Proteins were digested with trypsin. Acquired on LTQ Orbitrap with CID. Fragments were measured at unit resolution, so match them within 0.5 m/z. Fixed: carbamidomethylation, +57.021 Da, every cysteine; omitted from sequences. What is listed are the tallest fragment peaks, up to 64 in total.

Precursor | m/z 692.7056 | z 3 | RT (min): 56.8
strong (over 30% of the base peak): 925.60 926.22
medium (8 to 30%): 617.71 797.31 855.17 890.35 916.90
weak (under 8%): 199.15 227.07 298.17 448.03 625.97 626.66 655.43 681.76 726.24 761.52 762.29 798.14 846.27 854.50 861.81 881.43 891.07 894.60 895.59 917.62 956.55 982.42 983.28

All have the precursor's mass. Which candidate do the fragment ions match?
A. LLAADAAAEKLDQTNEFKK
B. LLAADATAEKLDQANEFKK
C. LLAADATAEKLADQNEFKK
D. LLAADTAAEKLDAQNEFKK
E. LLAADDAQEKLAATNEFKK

A, which is LLAADAAAEKLDQTNEFKK.

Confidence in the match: confident
Annotated peaks:
mz,ion
894.60,y7
726.24,y12++
761.52,y13++ +A
797.31,y14++ +A
854.50,y15++ +D
890.35,y16++ +A
925.60,y17++ +A
982.42,y18++ +L
227.07,b2 +LL
617.71,y17+++ or y10-NH3++
916.90,y17-H2O++ or y17-NH3++
895.59,y7 13C